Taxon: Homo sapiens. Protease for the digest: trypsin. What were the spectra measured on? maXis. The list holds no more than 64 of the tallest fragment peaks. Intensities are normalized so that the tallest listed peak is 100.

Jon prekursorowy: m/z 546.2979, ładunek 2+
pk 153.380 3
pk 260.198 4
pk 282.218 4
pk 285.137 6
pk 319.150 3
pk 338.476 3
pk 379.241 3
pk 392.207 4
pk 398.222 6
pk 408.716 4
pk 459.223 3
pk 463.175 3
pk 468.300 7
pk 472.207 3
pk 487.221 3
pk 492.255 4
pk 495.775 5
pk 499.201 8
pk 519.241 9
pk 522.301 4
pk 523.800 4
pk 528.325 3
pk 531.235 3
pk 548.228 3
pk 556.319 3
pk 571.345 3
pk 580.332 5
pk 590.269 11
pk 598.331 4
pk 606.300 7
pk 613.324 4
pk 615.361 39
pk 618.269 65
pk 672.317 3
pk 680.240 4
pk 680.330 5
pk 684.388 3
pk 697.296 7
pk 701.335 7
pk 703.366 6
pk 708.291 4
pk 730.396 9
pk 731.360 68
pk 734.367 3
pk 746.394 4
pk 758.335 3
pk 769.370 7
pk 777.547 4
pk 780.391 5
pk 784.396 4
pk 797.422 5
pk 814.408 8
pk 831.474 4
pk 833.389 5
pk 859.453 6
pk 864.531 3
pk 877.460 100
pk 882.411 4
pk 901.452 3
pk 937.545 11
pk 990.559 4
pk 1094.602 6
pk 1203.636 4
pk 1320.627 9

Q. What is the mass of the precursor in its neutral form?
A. Neutral mass = 2 × (m/z − 1.00728) = 1090.581 Da.

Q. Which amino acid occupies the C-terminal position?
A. K, that is, lysine.

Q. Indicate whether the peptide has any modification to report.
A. No modifications to list.

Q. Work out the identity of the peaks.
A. {"y2 +IK": 260.198, "y4 +HA": 468.300, "y5 +F": 615.361, "y6 +D": 730.396, "y7 +F": 877.460, "y8 +I": 990.559, "y8 2+": 495.775, "y5-NH3": 598.331, "y7-H2O": 859.453, "b4-H2O": 459.223, "b5-H2O": 606.300}

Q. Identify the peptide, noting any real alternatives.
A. {"TIFDFHAIK": 0.99}

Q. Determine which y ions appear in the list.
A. y2, y4, y5, y6, y7 and y8.

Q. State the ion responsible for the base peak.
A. The ion y7 gives the peak at m/z 877.460; it corresponds to the last 7 residues (FDFHAIK), charge 1+.